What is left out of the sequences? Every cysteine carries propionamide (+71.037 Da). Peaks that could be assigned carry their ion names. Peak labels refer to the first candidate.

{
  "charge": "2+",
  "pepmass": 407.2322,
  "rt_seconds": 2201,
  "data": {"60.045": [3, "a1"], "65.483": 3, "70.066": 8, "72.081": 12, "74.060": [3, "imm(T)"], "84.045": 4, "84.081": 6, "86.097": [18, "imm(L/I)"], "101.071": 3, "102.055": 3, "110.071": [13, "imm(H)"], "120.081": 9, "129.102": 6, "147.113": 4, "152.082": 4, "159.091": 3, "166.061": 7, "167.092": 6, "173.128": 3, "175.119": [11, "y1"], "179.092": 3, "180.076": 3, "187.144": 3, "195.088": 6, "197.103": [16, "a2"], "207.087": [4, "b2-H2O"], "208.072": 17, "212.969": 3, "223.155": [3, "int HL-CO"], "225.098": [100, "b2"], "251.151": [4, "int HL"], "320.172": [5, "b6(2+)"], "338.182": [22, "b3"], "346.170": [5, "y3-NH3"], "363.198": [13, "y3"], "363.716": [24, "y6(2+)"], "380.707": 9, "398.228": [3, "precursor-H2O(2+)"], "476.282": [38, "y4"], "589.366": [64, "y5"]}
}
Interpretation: SHLLSTR
Chance of being right: 0.60
Not ruled out: HSLLSTR (0.10)
The peaks leave doubt about the order of one residue pair.
Observed mass: 812.450 Da

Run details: The material is from Bos taurus. Sample details: strain: German Holstein; material: kidney cortex and medulla; medium: total mixed ration, 15% crude protein. The proteins had been digested by trypsin. Instrument: Q Exactive HF.